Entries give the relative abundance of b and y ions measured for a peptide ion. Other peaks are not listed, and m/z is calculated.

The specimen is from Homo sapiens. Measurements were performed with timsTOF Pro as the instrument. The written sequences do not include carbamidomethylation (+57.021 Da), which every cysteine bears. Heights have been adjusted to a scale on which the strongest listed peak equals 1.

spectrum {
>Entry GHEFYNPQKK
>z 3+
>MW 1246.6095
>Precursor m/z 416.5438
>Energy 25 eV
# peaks
MZ 275.2078 INT 0.26 (y2)
MZ 317.6346 INT 0.16 (b5++)
MZ 324.1302 INT 1.00 (b3)
MZ 403.2664 INT 0.51 (y3)
MZ 471.1987 INT 0.71 (b4)
MZ 500.3191 INT 0.59 (y4)
MZ 595.8013 INT 0.29 (y9++)
MZ 614.3621 INT 0.15 (y5)
MZ 634.2620 INT 0.38 (b5)
MZ 748.3049 INT 0.20 (b6)
MZ 777.4254 INT 0.29 (y6)
}

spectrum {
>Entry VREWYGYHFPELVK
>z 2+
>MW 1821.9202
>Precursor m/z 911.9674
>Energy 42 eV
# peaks
MZ 385.2194 INT 0.73 (b3)
MZ 488.3079 INT 0.49 (y4)
MZ 585.3607 INT 0.55 (y5)
MZ 732.4291 INT 0.94 (y6)
MZ 954.4468 INT 1.00 (b7)
MZ 1091.5057 INT 0.34 (b8)
MZ 1238.5741 INT 0.49 (b9)
}

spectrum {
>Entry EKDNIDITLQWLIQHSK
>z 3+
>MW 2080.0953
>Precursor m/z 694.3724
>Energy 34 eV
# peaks
MZ 258.1448 INT 0.16 (b2)
MZ 306.6768 INT 0.20 (y5++)
MZ 358.1665 INT 0.11 (b6++)
MZ 363.2189 INT 0.30 (y6++)
MZ 371.2037 INT 0.91 (y3)
MZ 373.1718 INT 0.05 (b3)
MZ 456.2585 INT 0.72 (y7++)
MZ 465.2324 INT 0.04 (b8++)
MZ 487.2147 INT 0.26 (b4)
MZ 499.2623 INT 0.85 (y4)
MZ 520.2878 INT 0.29 (y8++)
MZ 521.7744 INT 0.19 (b9++)
MZ 576.8298 INT 0.50 (y9++)
MZ 585.8037 INT 0.19 (b10++)
MZ 600.2988 INT 0.40 (b5)
MZ 612.3464 INT 1.00 (y5)
MZ 627.3537 INT 0.23 (y10++)
MZ 678.8433 INT 0.30 (b11++)
MZ 683.8957 INT 0.21 (y11++)
MZ 715.3257 INT 0.40 (b6)
MZ 725.4304 INT 0.76 (y6)
MZ 735.3854 INT 0.08 (b12++)
MZ 741.4092 INT 0.42 (y12++)
MZ 797.9512 INT 0.17 (y13++)
MZ 828.4098 INT 0.35 (b7)
MZ 854.9727 INT 0.21 (y14++)
MZ 855.9567 INT 0.21 (b14++)
MZ 911.5098 INT 0.62 (y7)
MZ 912.4861 INT 0.35 (y15++)
MZ 924.4861 INT 0.17 (b15++)
MZ 929.4575 INT 0.29 (b8)
MZ 1039.5684 INT 0.22 (y8)
MZ 1042.5415 INT 0.18 (b9)
MZ 1152.6525 INT 0.10 (y9)
MZ 1170.6001 INT 0.09 (b10)
MZ 1253.7001 INT 0.19 (y10)
MZ 1469.7634 INT 0.17 (b12)
}

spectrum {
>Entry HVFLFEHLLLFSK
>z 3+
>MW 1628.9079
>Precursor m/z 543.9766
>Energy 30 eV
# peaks
MZ 234.1448 INT 0.59 (y2)
MZ 237.1346 INT 0.68 (b2)
MZ 384.2030 INT 1.00 (b3)
MZ 429.2658 INT 0.50 (y7++)
MZ 455.7321 INT 0.41 (b7++)
MZ 494.2973 INT 0.77 (y4)
MZ 497.2871 INT 0.61 (b4)
MZ 512.2742 INT 0.32 (b8++)
MZ 567.3213 INT 0.84 (y9++)
MZ 568.8162 INT 0.70 (b9++)
MZ 607.3813 INT 0.51 (y5)
MZ 625.3582 INT 0.57 (b10++)
MZ 644.3555 INT 0.39 (b5)
MZ 720.4655 INT 0.31 (y6)
MZ 773.3981 INT 0.92 (b6)
MZ 910.4570 INT 0.70 (b7)
MZ 1246.7194 INT 0.15 (y10)
}

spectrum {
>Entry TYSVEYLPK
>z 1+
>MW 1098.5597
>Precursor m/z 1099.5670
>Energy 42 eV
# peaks
MZ 357.2496 INT 0.35 (y3)
MZ 520.3130 INT 1.00 (y4)
MZ 580.2613 INT 0.13 (b5)
MZ 649.3555 INT 0.33 (y5)
MZ 743.3246 INT 0.50 (b6)
MZ 748.4240 INT 0.17 (y6)
MZ 856.4087 INT 0.60 (b7)
}

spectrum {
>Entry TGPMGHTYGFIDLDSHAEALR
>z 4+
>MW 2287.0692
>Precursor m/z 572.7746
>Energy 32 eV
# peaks
MZ 348.6930 INT 0.65 (y6++)
MZ 423.1842 INT 0.57 (b8++)
MZ 488.2827 INT 0.64 (y4)
MZ 559.3198 INT 0.52 (y5)
MZ 563.7780 INT 0.48 (y10++)
MZ 620.3200 INT 1.00 (y11++)
MZ 682.2977 INT 0.67 (b7)
MZ 696.3787 INT 0.52 (y6)
MZ 722.3650 INT 0.51 (y13++)
MZ 783.4108 INT 0.82 (y7)
MZ 854.4205 INT 0.86 (y15++)
MZ 898.4377 INT 0.69 (y8)
MZ 1011.5218 INT 0.48 (y9)
MZ 1126.5487 INT 0.42 (y10)
MZ 1443.7227 INT 0.25 (y13)
}

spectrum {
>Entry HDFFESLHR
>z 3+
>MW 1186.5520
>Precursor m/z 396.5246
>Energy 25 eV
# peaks
MZ 312.1779 INT 0.77 (y2)
MZ 382.1559 INT 1.00 (b6++)
MZ 400.1616 INT 0.60 (b3)
MZ 425.2619 INT 0.65 (y3)
MZ 512.2939 INT 0.98 (y4)
MZ 547.2300 INT 0.60 (b4)
MZ 641.3365 INT 0.83 (y5)
MZ 676.2725 INT 0.35 (b5)
}

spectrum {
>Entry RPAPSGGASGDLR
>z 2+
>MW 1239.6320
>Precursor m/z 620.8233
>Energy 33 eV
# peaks
MZ 288.2030 INT 0.12 (y2)
MZ 325.1983 INT 0.67 (b3)
MZ 694.3631 INT 1.00 (b8)
MZ 732.3635 INT 0.11 (y8)
MZ 781.3951 INT 0.24 (b9)
MZ 819.3955 INT 0.40 (y9)
MZ 838.4166 INT 0.29 (b10)
MZ 916.4483 INT 0.45 (y10)
MZ 953.4435 INT 0.85 (b11)
MZ 987.4854 INT 0.11 (y11)
MZ 1066.5276 INT 0.24 (b12)
}

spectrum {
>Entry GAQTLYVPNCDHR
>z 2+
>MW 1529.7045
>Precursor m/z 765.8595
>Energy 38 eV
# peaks
MZ 257.1244 INT 0.13 (b3)
MZ 312.1779 INT 0.22 (y2)
MZ 358.1721 INT 0.13 (b4)
MZ 427.2048 INT 0.15 (y3)
MZ 471.2562 INT 0.27 (b5)
MZ 587.2355 INT 0.09 (y4)
MZ 634.3195 INT 0.23 (b6)
MZ 701.2784 INT 0.08 (y5)
MZ 733.3879 INT 0.09 (b7)
MZ 798.3312 INT 1.00 (y6)
MZ 830.4407 INT 0.16 (b8)
MZ 897.3995 INT 0.28 (y7)
MZ 944.4836 INT 0.02 (b9)
MZ 1060.4629 INT 0.18 (y8)
MZ 1173.5470 INT 0.11 (y9)
MZ 1274.5946 INT 0.03 (y10)
}

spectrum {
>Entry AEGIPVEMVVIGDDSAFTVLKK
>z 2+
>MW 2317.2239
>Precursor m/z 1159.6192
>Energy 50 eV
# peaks
MZ 258.1085 INT 0.94 (b3)
MZ 371.1925 INT 0.77 (b4)
MZ 388.2918 INT 0.38 (y3)
MZ 487.3603 INT 0.31 (y4)
MZ 588.4079 INT 0.31 (y5)
MZ 696.3563 INT 0.33 (b7)
MZ 735.4763 INT 0.56 (y6)
MZ 806.5134 INT 0.37 (y7)
MZ 827.3968 INT 0.62 (b8)
MZ 893.5455 INT 0.28 (y8)
MZ 926.4652 INT 1.00 (b9)
MZ 1008.5724 INT 0.14 (y9)
MZ 1025.5336 INT 0.32 (b10)
MZ 1123.5994 INT 0.28 (y10)
MZ 1138.6177 INT 0.74 (b11)
MZ 1180.6208 INT 0.58 (y11)
MZ 1293.7048 INT 0.13 (y12)
MZ 1392.7733 INT 0.15 (y13)
MZ 1491.8417 INT 0.14 (y14)
}

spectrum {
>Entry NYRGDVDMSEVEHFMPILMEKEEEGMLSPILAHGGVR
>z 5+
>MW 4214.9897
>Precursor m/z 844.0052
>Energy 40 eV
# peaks
MZ 388.2303 INT 0.58 (y4)
MZ 410.6828 INT 0.13 (b7++)
MZ 411.7509 INT 0.70 (y8++)
MZ 460.2773 INT 0.10 (y9++)
MZ 525.2892 INT 0.53 (y5)
MZ 560.3353 INT 0.73 (y11++)
MZ 596.3263 INT 0.68 (y6)
MZ 625.8555 INT 0.40 (y12++)
MZ 654.3663 INT 0.80 (y13++)
MZ 709.4104 INT 0.44 (y7)
MZ 718.8876 INT 0.56 (y14++)
MZ 783.4089 INT 0.24 (y15++)
MZ 820.3584 INT 0.25 (b7)
MZ 822.4944 INT 0.50 (y8)
MZ 840.3596 INT 0.49 (b14++)
MZ 919.5472 INT 0.37 (y9)
MZ 976.4990 INT 0.39 (y18++)
MZ 1042.0192 INT 0.27 (y19++)
MZ 1133.0105 INT 0.52 (b19++)
MZ 1197.5317 INT 0.21 (b20++)
MZ 1261.5792 INT 1.00 (b21++)
MZ 1395.5845 INT 0.57 (b12)
}